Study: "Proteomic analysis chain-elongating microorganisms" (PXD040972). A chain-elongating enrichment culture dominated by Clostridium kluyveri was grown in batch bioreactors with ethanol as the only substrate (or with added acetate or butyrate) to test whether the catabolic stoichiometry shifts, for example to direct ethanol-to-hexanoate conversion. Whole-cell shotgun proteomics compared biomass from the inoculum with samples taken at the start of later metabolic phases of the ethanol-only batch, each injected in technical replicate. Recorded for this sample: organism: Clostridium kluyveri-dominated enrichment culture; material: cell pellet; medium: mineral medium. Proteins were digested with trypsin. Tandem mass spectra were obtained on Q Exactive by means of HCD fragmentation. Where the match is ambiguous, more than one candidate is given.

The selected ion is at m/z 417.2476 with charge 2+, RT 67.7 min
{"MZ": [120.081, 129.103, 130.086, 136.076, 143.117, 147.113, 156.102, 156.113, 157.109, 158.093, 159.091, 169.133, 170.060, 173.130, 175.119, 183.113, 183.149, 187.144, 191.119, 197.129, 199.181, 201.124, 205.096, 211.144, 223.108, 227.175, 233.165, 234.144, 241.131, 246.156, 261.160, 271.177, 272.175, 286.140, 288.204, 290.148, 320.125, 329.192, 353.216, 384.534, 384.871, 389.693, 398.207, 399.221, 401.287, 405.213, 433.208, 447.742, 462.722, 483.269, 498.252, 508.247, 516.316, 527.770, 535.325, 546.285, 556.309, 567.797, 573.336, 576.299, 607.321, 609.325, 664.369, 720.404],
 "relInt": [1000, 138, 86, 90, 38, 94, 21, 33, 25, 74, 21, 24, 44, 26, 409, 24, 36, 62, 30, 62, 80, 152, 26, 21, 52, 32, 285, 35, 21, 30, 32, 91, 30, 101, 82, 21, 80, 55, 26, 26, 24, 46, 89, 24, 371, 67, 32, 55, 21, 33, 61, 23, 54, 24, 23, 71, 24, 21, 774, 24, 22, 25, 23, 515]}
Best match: IFGDIIR (confident)
Monoisotopic mass: 832.4807 Da
Precursor error: -0.0 ppm
Explained intensity: 69%
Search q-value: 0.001
Observed mass: 832.481 Da
Peak identities:
y1: 175.119
y2: 288.204
y3: 401.287
y4: 516.316
y5: 573.336
y6: 720.404
b2: 261.160
b4: 433.208
y1-H2O: 157.109
y1-NH3: 158.093
y2-NH3: 271.177
y5-NH3: 556.309
a2: 233.165
a4: 405.213
int(II-CO): 199.181
int(FG): 205.096
int(II): 227.175
int(GDI): 286.140
int(FGD): 320.125
int(GDII): 399.221
imm(F): 120.081